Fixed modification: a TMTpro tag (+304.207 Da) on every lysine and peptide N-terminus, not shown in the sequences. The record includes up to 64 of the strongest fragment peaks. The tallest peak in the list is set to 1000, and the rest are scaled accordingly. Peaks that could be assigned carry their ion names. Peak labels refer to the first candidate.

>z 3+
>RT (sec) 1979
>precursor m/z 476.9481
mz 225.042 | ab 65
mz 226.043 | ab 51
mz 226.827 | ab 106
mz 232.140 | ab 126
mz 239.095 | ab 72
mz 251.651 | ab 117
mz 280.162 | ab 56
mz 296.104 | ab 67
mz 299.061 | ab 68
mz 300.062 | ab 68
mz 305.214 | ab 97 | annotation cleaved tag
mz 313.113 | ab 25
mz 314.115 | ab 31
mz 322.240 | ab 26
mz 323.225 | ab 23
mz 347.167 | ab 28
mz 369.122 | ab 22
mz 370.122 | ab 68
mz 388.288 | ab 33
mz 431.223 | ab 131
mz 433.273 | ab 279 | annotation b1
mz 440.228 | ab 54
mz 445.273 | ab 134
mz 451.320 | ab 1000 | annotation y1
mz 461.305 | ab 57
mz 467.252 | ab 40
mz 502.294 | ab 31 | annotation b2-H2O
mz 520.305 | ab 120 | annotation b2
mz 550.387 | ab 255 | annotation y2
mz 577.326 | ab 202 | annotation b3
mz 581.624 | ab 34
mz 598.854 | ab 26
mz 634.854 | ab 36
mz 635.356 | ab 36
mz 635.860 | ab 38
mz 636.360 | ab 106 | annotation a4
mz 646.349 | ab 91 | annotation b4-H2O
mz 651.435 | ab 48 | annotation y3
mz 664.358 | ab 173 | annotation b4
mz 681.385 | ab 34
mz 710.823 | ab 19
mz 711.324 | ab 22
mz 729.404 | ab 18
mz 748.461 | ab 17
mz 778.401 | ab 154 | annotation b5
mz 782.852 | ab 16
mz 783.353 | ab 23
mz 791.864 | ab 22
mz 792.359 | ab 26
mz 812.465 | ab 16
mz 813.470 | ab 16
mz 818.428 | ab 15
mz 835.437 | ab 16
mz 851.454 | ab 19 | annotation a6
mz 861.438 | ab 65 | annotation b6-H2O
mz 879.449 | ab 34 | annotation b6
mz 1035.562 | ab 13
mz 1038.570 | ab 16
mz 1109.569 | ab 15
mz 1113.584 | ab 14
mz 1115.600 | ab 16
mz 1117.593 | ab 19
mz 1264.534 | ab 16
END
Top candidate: QSGSNTVK
Estimated probability: 99%
Other possibilities: none found
Modifications: only the fixed ones; Elemental formula: C48[13C]14H107N13[15N]4O20; Bonds covered: 7 of 7; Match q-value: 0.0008; Source protein: Efflux transporter (nolG, Q6MIU0); Observed mass: 1427.822 Da

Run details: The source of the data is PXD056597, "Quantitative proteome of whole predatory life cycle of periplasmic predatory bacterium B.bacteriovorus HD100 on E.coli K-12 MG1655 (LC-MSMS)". Taxon: Bdellovibrio bacteriovorus HD100. Sample details: strain: HD100 and K-12 MG1655; material: cell pellet; genotype: wild type; medium: Ca/HEPES buffer. Enzyme: trypsin. Acquisition instrument: Orbitrap Fusion Lumos.